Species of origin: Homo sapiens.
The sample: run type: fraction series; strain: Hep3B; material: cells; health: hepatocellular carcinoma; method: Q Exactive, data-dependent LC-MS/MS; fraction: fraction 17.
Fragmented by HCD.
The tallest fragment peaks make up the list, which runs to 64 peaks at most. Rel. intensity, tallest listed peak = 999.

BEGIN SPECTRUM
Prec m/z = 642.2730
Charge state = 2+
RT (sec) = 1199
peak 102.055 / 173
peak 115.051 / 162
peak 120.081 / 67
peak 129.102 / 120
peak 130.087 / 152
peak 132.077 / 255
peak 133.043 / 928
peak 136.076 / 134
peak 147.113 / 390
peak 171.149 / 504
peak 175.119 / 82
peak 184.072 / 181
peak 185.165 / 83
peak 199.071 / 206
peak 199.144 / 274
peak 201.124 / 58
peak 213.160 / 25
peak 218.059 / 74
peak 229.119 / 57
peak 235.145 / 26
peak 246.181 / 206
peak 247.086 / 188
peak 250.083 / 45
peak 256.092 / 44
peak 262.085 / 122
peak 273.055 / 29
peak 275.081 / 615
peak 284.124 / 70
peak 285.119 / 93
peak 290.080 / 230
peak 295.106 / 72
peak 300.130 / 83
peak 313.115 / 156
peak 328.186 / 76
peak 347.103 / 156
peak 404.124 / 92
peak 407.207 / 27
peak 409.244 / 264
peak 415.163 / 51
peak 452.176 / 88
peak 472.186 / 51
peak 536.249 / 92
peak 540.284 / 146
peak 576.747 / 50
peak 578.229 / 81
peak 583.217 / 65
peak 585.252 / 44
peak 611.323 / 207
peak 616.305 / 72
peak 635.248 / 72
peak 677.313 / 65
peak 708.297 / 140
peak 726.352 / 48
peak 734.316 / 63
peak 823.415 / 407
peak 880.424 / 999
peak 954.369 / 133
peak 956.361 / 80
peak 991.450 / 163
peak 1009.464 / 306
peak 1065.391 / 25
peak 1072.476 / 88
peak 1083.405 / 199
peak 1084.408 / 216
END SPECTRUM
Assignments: y1 +K at 147.11 | y2 +V at 246.18 | y3 +Y at 409.24 | y4 +M at 540.28 | y5 +A at 611.32 | y6 +D at 726.35 | y8 +GP at 880.42 | y9 +E at 1009.46 | y10++ +C[+57.0215] at 585.25 | b2 +GG at 115.05 | b3 +C[+57.0215] at 275.08 | b4 +E at 404.12 | y1-H2O at 129.10 | y1-NH3 at 130.09 | y9-H2O at 991.45 | a3 at 247.09 | GC[+57.0215] internal at 218.06 | C[+57.0215]E-CO internal at 262.09 | EGP internal at 284.12 | C[+57.0215]E internal at 290.08 | GC[+57.0215]E internal at 347.10 | PDAM internal at 415.16 | PDAMY internal at 578.23 | imm(E) at 102.06 | imm(C(cam)) at 133.04 | imm(Y) at 136.08
Putative peptide: GGC[+57.0215]EGPDAMYVK (very strong)
PTMs: carbamidomethylation on C3
Mass error: -0.6 ppm
Share of listed intensity explained: 58%
Protein's organism: Homo sapiens
Probable second peptide in the scan: VVEMDGDEMTR/2 at m/z 641.28, with y1 at 175.12 | b2 at 199.14 | b3 at 328.19 | y3 at 407.21 | y4 at 536.25 | y6 at 708.30 | y8 at 954.37 | y9 at 1083.41